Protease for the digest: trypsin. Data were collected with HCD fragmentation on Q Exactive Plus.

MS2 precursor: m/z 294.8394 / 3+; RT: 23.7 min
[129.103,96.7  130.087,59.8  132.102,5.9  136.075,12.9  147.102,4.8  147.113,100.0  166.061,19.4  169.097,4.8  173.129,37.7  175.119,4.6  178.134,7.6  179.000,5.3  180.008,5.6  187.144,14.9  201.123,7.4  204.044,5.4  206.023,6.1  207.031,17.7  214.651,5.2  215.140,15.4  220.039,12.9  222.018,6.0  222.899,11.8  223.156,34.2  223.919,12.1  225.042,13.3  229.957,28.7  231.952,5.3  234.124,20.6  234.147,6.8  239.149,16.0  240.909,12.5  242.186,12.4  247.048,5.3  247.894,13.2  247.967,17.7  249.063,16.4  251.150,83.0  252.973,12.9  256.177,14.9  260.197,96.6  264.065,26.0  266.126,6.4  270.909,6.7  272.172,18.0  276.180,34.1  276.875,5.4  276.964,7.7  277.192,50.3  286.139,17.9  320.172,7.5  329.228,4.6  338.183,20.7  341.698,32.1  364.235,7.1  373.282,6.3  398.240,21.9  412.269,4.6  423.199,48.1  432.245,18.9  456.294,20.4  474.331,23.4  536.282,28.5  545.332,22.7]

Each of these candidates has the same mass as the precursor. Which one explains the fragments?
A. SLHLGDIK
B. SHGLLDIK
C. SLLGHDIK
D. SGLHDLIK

Option: A; peptide: SLHLGDIK.

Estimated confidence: 0.99
Interpreted peaks: 147.11 y1 | 260.20 y2 | 432.25 y4 | 545.33 y5 | 341.70 y6²⁺ | 398.24 y7²⁺ | 201.12 b2 | 338.18 b3 | 129.10 y1-H2O | 130.09 y1-NH3 | 242.19 y2-H2O | 320.17 b3-H2O | 173.13 a2 | 286.14 int(LGD) | 364.24 int(LHL) | 423.20 int(HLGD)